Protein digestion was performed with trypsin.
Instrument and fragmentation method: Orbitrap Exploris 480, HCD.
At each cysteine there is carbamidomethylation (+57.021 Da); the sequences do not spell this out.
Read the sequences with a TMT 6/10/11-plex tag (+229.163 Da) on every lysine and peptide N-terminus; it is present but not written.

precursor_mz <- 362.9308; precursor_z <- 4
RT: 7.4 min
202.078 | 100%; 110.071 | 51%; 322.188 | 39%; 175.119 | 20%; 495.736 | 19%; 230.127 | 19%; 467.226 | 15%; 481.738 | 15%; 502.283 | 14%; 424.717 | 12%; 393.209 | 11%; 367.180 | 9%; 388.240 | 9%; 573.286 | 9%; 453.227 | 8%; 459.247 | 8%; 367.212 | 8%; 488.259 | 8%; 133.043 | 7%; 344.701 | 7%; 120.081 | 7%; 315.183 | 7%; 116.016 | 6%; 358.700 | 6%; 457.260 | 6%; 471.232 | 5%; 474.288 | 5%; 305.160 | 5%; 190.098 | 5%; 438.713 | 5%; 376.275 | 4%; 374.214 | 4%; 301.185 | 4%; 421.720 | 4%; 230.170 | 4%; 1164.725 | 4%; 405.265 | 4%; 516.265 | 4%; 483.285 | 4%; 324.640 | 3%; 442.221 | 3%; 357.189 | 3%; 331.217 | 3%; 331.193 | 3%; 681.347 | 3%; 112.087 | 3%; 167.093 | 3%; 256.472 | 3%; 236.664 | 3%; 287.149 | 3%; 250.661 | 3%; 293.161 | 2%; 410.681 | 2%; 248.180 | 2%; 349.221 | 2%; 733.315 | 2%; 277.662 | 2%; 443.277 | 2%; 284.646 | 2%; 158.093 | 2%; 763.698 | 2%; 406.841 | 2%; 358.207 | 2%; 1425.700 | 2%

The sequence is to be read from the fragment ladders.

Precursor m/z 362.9308, charge 4+, neutral mass 1447.694 Da.

Take water plus a proton (19.018) as the start and read the y series from the C-terminus:
y1 175.119: +156.101 = R
y2 322.188: +147.069 = F
y3 459.247: +137.059 = H
y4 516.265: +57.018 = G
y5 573.286: +57.021 = G
y6 733.315: +160.029 = C(+57.02)
Difference between MH+ and the last y ion: 715.39 = residues left unassigned

Sequence with mass gaps: <715.39>CGGHFR.

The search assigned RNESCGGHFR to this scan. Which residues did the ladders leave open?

715.39: [TMT6plex]-RNES, 715.382 by calculation
The peptide's calculated mass is 1447.694 Da.

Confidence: secure
Peaks accounted for: imm. H 110.071, y2 322.188, y1 175.119, b7++ 495.736, y3++ 230.127, b6++ 467.226, y5 573.286, y3 459.247, imm. C(cam) 133.043, imm. F 120.081, b3++ 315.183, b4++ 358.700, y2-NH3 305.160, b5++ 438.713, cleaved tag 230.170, y4 516.265, b2-NH3 483.285, y3-NH3 442.221, imm. R-NH3 112.087, y5++ 287.149, b2++ 250.661, y7++ 410.681, y6 733.315, y1-NH3 158.093